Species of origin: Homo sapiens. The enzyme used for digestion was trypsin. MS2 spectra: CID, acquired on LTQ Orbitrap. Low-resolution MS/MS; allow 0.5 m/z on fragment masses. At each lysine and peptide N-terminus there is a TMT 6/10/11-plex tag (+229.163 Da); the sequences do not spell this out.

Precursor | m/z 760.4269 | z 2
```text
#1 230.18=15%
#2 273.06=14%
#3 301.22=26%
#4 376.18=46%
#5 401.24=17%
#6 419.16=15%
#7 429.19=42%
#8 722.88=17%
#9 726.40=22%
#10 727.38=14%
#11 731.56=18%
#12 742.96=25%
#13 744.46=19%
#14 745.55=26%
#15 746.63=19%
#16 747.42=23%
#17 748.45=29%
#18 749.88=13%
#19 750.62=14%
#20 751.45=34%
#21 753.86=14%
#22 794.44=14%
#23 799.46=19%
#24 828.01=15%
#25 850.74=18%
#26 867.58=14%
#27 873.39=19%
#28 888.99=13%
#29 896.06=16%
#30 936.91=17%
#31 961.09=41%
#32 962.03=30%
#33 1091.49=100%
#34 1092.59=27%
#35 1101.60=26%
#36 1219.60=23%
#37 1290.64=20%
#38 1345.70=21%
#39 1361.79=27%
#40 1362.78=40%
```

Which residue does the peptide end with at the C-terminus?
R, that is, arginine.

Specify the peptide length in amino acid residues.
11 amino acid residues.

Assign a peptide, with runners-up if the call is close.
AQPSLFVEMLR
Posterior probability: 0.99

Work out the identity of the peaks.
273.06 a1; 301.22 b1; 401.24 a2 or y3-H2O; 419.16 y3; 429.19 b2; 726.40 b5; 751.45 precursor-H2O²⁺; 794.44 y6; 873.39 b6; 1091.49 y9; 1092.59 y9 isotope; 1101.60 b8; 1219.60 y10; 1345.70 b10

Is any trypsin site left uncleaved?
Zero missed sites.